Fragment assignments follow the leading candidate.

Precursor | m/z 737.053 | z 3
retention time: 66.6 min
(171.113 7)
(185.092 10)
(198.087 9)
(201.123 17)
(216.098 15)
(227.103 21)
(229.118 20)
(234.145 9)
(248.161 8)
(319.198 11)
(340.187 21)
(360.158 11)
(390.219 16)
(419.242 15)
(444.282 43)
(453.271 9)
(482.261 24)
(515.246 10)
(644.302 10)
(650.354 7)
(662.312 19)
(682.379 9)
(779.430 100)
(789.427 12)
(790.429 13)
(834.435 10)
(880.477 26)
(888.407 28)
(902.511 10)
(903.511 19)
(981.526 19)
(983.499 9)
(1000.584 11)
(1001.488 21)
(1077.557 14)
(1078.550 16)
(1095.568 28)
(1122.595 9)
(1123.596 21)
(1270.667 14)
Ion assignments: y2 = 248.161 | y3 = 319.198 | y4 = 482.261 | y6 = 682.379 | y7 = 779.430 | y7 2+ = 390.219 | y8 = 880.477 | y9 = 981.526 | y10 = 1095.568 | b2 = 171.113 | b5 = 515.246 | b6 = 662.312 | b8 = 888.407 | b9 = 1001.488 | y10-H2O = 1077.557 | y10-NH3 = 1078.550 | b6-H2O = 644.302 | PS internal = 185.092 | SQ-H2O internal = 198.087 | SI internal = 201.123 | SQ internal = 216.098 | PE internal = 227.103 | PEI internal = 340.187 | PEIL internal = 453.271
Top candidate: LGSQEFPEILNTTPSIYATK [0.99]
Modifications: none; Calculated monoisotopic mass: 2208.1314 Da; Matched intensity: 67%; Backbone bonds with an ion: 13 of 19

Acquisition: Sample organism: Maribacter sp. MAR_2009_72. Experimental condition: strain: MAR_2009_72 (DSM 29384); material: cells; medium: HaHa_100V with 0.3 g/L casamino acids; treatment: galactose; dose: 2 g/L; time: harvest at OD600 0.25. Peptides were generated by digestion with trypsin. The peptide ions were fragmented by HCD; the mass spectrometer was Q Exactive HF.